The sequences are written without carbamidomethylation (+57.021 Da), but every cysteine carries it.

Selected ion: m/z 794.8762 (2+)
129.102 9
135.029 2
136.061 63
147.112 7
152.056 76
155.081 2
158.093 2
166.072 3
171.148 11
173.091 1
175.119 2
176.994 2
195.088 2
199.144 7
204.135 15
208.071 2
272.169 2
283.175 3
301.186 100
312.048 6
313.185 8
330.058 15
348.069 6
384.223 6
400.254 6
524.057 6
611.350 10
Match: VVNANQNAS(+79.97)PNVPGK (almost certain, 99%)
PTMs: phosphorylation on S9
Formula: C63H106N21O25P
Theoretical neutral mass: 1587.7406 Da
Precursor mass error: -1.8 ppm
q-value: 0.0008
Observed mass: 1587.738 Da
Residues whose order the peaks leave open: N5-S9, P10-N11
Peak identities: y1 147.112, y2 204.135, y3 301.186, y4 400.254, y6 611.350, b2 199.144, b3 313.185, b4 384.223, y1-H2O 129.102, y3-H2O 283.175, a2 171.148, int. PG 155.081

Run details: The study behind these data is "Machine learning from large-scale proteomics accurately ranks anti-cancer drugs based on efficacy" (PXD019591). This one is from Homo sapiens. Sample conditions: material: cancer cell line. Proteins were cut into peptides with trypsin. The spectra were recorded on Q Exactive Plus.